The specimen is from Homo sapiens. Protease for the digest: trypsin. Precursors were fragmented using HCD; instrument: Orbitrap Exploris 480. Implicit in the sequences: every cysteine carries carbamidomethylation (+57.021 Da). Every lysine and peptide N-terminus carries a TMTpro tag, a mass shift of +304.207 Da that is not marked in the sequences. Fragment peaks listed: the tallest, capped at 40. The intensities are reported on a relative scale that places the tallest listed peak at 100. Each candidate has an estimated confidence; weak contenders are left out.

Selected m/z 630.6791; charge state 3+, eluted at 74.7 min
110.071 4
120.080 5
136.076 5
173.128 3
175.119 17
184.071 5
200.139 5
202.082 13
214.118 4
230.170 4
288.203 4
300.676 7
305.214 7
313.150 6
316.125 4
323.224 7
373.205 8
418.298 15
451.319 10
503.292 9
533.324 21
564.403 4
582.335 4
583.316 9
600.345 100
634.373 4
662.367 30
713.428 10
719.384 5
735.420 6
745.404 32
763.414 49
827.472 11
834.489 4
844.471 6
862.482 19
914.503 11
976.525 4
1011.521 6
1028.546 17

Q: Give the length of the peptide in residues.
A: 14 residues long.

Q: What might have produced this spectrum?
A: IDETVNSNIPTNLR
Conf.: high

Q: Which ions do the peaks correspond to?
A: {"y5": 600.345, "b4": 763.414, "b4-H2O": 745.404, "b3": 662.367, "b2": 533.324, "b5": 862.482, "y1": 175.119, "y9": 1028.546, "b1": 418.298, "internal NS": 202.082, "y8": 914.503, "y7": 827.472, "y6": 713.428, "y5-NH3": 583.316, "y4": 503.292, "cleaved tag": 305.214, "y5 2+": 300.676, "internal PTN": 313.150, "a4": 735.420, "b5-H2O": 844.471, "y9-NH3": 1011.521, "internal NS-H2O": 184.071, "a3": 634.373, "b6": 976.525, "internal VN": 214.118, "y5-H2O": 582.335, "internal NSN": 316.125, "a5": 834.489, "y2": 288.203}

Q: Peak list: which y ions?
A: y1, y2, y4, y5, y6, y7, y8 and y9.

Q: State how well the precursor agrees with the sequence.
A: The m/z should be 630.6799 in theory, so the error is -1.3 ppm.